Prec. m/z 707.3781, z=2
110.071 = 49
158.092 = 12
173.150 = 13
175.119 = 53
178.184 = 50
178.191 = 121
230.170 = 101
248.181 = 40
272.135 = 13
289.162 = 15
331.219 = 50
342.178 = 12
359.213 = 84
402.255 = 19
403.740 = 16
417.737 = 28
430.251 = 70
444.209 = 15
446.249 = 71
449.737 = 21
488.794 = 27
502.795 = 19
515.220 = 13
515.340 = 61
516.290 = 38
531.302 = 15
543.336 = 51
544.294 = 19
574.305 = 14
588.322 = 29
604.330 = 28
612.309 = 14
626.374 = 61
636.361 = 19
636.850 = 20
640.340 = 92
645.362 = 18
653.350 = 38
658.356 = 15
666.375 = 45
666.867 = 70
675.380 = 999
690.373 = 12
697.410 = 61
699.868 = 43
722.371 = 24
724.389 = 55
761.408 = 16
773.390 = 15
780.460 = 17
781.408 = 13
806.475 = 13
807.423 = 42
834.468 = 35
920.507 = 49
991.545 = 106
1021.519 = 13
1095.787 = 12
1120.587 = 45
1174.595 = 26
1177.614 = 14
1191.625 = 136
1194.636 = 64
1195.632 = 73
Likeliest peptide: [+229.1629]-EALM[+15.9949]AHGLGNR
Confidence: 99%
Modifications: a TMT 6/10/11-plex tag on the N-terminus and oxidation on M4 | Chemical formula: C56[13C]4H101N18[15N]O18S | Mass error: +1.4 ppm | Explained intensity: 61% | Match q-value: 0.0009 | Source protein: Delta-aminolevulinic acid dehydratase (ALAD, P13716) | Measured neutral mass: 1412.742 Da | Order not shown by the fragments: G7-G9
Fragment matches: 110.071 imm. H, 158.092 y1-NH3, 175.119 y1, 230.170 intact tag, 272.135 y2-NH3, 289.162 y2, 331.219 a1, 359.213 b1, 402.255 a2, 430.251 b2, 449.737 b6++, 515.340 a3, 516.290 y5, 543.336 b3, 626.374 b4-CH4SO, 653.350 y6, 675.380 parent-CH4SO++, 690.373 b4, 697.410 b5-CH4SO, 724.389 y7, 761.408 b5, 807.423 y8-CH4SO, 834.468 b6-CH4SO, 920.507 y9-CH4SO, 991.545 y10-CH4SO

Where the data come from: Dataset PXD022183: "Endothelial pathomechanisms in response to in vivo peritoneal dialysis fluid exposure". Organism(s): Homo sapiens. Digestion protease: trypsin. Tandem mass spectra were obtained on Q Exactive by means of HCD fragmentation.